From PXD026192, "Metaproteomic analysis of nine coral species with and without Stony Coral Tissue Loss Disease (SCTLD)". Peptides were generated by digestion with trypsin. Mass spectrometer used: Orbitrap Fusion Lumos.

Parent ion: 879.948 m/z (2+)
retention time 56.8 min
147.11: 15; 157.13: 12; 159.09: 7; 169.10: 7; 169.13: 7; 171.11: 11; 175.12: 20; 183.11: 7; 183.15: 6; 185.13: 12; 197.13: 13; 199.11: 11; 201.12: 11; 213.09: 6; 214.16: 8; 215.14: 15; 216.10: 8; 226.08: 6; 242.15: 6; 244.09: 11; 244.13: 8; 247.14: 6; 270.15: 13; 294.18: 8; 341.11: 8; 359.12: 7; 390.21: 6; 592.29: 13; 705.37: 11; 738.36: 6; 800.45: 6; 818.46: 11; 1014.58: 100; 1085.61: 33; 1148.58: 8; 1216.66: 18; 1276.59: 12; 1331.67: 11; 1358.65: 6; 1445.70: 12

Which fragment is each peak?
175.12,y1
390.21,y3
592.29,y5
705.37,y6
818.46,y7
1014.58,y9
1085.61,y10
1216.66,y11
1331.67,y12
185.13,b2
800.45,y7-18
157.13,a2
169.10,int. AP
169.13,int. PV-28
197.13,int. PV
216.10,int. TN
226.08,int. EN-18
244.09,int. EN

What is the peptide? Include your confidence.
ALENDMAPVLIMATNR
Assignment confidence: firm, 99%